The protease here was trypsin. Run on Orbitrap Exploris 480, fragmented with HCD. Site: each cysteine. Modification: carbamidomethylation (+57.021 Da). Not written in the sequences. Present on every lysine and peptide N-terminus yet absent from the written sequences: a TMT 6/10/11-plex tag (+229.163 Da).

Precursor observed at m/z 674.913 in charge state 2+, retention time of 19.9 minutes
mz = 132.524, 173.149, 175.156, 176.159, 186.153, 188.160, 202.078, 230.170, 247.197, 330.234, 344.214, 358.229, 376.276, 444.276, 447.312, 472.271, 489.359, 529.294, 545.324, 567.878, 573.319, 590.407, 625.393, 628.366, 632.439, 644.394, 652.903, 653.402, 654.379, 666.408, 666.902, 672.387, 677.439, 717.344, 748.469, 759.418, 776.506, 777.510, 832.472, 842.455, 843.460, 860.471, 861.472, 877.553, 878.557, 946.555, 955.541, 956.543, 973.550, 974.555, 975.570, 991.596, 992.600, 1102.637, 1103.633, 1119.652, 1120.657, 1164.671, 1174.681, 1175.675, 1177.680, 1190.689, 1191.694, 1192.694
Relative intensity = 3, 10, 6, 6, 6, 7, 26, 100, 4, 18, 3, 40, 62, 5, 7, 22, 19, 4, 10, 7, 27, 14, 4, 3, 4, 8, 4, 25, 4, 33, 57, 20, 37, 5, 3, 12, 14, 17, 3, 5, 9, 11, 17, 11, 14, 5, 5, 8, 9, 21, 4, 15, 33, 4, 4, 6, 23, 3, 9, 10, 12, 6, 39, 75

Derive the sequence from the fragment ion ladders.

For the precursor at m/z 674.913 in charge state 2+, the neutral mass is 1347.811 Da.

y series, reading in from the C-terminus, initial value water plus a proton (19.018):
y1 376.276: +357.258 = K(+229.16)
y2 489.359: +113.083 = L/I
y3 590.407: +101.048 = T
y4 677.439: +87.032 = S
y5 776.506: +99.067 = V
y6 877.553: +101.047 = T
y7 991.596: +114.043 = N
From the end of the y ladder to the whole peptide (MH+): 357.22 = Q with the terminal +229.16

b-ion ladder, read starting at the N-terminus, from a single proton (1.007):
b1 358.229: +357.222 = Q with the terminal +229.16
b2 472.271: +114.042 = N
b3 573.319: +101.048 = T
b4 672.387: +99.068 = V
b5 759.418: +87.031 = S
b6 860.471: +101.053 = T
b7 973.550: +113.079 = L/I
End of the b ladder to MH+ - H2O: 357.26 = K(+229.16)

Peptide match QNTVSTIK; calc. mass 1347.813 Da. Caveat: nothing in these steps tells L from I.

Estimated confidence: 0.85
Other possibilities: QNTVSTLK (confidence 0.15)
Peak assignments for the first candidate:
mz,ion
376.276,y1+
489.359,y2+
590.407,y3+
677.439,y4+
776.506,y5+
877.553,y6+
991.596,y7+
358.229,b1+
472.271,b2+
573.319,b3+
672.387,b4+
759.418,b5+
860.471,b6+
973.550,b7+
654.379,b4-H2O+
842.455,b6-H2O+
955.541,b7-H2O+
330.234,a1+
444.276,a2+
545.324,a3+
644.394,a4+
832.472,a6+
230.170,tag ion